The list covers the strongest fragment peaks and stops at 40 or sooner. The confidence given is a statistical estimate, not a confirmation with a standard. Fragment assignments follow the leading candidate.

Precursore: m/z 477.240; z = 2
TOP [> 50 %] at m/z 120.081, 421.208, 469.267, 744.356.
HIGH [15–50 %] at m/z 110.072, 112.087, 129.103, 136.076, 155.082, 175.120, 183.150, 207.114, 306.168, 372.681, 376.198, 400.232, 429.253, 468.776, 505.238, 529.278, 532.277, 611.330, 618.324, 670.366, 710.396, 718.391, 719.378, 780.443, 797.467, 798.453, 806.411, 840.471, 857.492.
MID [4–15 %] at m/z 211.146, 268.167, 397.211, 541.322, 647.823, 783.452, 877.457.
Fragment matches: imm R-NH3 = 112.087; imm F = 120.081; y1 = 175.120; a2 = 207.114; y4 = 376.198; y5 = 505.238; y6 = 618.324; y7 = 719.378; y8 = 806.411
Leading candidate: FSTLEGGSR (confidence 99%)
Elemental formula: C40H64N12O15; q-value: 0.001; From protein: Beta-lactamase domain-containing protein (DEACI_1881, A0A8S0W320); Position in protein: 150-158; Organism: Acididesulfobacillus acetoxydans

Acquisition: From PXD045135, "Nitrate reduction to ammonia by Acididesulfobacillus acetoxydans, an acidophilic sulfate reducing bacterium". This one is from Acididesulfobacillus acetoxydans. Recorded for this sample: strain: DSM 29876; material: cells; medium: anoxic basal medium with glycerol and yeast extract; time: mid-exponential phase; treatment: nitrate as electron acceptor (20 mM nitrate). The digestion used trypsin. Instrument used: Orbitrap Exploris 480. Fragmentation used: HCD.